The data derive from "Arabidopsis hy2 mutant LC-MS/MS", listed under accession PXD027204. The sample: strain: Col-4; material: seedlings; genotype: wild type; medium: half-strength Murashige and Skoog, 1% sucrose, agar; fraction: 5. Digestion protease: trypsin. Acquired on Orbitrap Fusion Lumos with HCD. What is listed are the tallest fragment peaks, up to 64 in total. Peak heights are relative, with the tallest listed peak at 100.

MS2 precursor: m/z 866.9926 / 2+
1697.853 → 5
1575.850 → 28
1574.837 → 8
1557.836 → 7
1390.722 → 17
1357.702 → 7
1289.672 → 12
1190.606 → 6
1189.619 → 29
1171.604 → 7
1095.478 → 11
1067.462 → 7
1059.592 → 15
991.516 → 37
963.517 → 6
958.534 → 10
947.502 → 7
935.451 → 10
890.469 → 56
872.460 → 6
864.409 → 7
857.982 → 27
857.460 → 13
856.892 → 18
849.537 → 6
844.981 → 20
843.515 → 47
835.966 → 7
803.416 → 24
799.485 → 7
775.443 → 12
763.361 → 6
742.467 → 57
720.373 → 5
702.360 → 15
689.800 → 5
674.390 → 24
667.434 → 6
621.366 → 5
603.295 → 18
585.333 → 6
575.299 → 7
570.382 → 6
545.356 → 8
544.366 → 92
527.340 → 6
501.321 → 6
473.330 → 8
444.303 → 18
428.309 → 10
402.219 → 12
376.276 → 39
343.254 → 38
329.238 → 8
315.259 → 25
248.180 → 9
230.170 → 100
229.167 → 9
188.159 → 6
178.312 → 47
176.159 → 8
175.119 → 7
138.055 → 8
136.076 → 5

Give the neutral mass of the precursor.
The value is 1731.971 Da, the product of (m/z − 1.00728) and 2.

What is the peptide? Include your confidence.
[TMT6plex]-ITTETDTPTPAK[TMT6plex]
Chance of being right: 0.99
Runners-up: none

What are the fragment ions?
m/z 376.276: y1 +K[TMT6plex]
m/z 544.366: y3 +PA
m/z 742.467: y5 +PT
m/z 843.515: y6 +T
m/z 958.534: y7 +D
m/z 1059.592: y8 +T
m/z 1289.672: y10 +TE
m/z 1390.722: y11 +T
m/z 343.254: b1 +[TMT6plex]-I
m/z 444.303: b2 +T
m/z 545.356: b3 +T
m/z 674.390: b4 +E
m/z 775.443: b5 +T
m/z 890.469: b6 +D
m/z 991.516: b7 +T
m/z 1189.619: b9 +PT
m/z 1357.702: b11 +PA
m/z 527.340: b3-18
m/z 872.460: b6-18
m/z 1171.604: b9-18
m/z 315.259: a1
m/z 963.517: a7
m/z 857.982: prec-18^2
m/z 230.170: intact tag